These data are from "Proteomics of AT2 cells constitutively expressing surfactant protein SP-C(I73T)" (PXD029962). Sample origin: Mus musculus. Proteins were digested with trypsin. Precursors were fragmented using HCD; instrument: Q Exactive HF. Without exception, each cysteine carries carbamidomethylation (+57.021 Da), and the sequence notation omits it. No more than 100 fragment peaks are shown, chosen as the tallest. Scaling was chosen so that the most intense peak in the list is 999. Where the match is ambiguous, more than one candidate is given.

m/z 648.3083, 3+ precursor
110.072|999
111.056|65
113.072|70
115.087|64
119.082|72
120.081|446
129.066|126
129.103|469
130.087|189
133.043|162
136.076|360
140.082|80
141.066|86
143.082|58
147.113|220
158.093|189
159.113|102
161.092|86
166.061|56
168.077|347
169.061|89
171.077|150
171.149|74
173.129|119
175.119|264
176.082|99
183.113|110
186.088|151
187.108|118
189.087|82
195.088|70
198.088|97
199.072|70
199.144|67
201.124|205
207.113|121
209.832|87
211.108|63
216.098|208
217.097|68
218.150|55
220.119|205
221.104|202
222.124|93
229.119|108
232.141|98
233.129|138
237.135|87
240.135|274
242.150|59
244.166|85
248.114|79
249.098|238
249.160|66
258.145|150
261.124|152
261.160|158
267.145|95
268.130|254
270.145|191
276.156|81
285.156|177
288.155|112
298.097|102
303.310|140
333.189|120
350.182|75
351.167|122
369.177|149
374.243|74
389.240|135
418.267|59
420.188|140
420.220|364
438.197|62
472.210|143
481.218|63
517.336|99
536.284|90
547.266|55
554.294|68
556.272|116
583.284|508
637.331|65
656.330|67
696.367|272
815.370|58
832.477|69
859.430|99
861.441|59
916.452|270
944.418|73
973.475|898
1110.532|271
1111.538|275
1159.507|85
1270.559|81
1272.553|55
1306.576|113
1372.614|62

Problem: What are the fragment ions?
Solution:
* 175.119 = y1 +R
* 232.141 = y2 +G
* 333.189 = y3 +T
* 420.220 = y4 +S
* 583.284 = y5 +Y
* 696.367 = y6 +L
* 859.430 = y7 +Y
* 916.452 = y8 +G
* 973.475 = y9 +G
* 1110.532 = y10 +H
* 1270.559 = y11 +C
* 186.088 = b2 +QG
* 285.156 = b3 +V
* 168.077 = b2-H2O
* 169.061 = b2-NH3
* 267.145 = b3-H2O
* 268.130 = b3-NH3
* 369.177 = b4-NH3
* 554.294 = b6-H2O
* 656.330 = b7-NH3
* 815.370 = b8-H2O
* 158.093 = a2
* 159.113 = internal SV-CO
* 161.092 = internal TS-CO
* 171.077 = internal TS-H2O
* 173.129 = internal VT-CO
* 183.113 = internal VT-H2O
* 187.108 = internal SV
* 189.087 = internal TS
* 195.088 = internal HG
* 201.124 = internal VT
* 240.135 = internal GVT-H2O
* 258.145 = internal GVT
* 270.145 = internal VTS-H2O
* 288.155 = internal VTS
* 298.097 = internal CH
* 110.072 = imm(H)
* 133.043 = imm(C(cam))
* 136.076 = imm(Y)
* 1111.538 = y10+i

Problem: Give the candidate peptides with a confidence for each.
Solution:
* QGVTSVTCHGGYLYSTGR [99%]

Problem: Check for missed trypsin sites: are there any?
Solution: None present.

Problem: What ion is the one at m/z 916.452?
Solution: Ion: y8. m/z: 916.452. Corresponds to the last 8 residues (GYLYSTGR), charge 1+.

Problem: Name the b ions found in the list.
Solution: b2 and b3.

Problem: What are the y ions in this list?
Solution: y1, y2, y3, y4, y5, y6, y7, y8, y9, y10 and y11.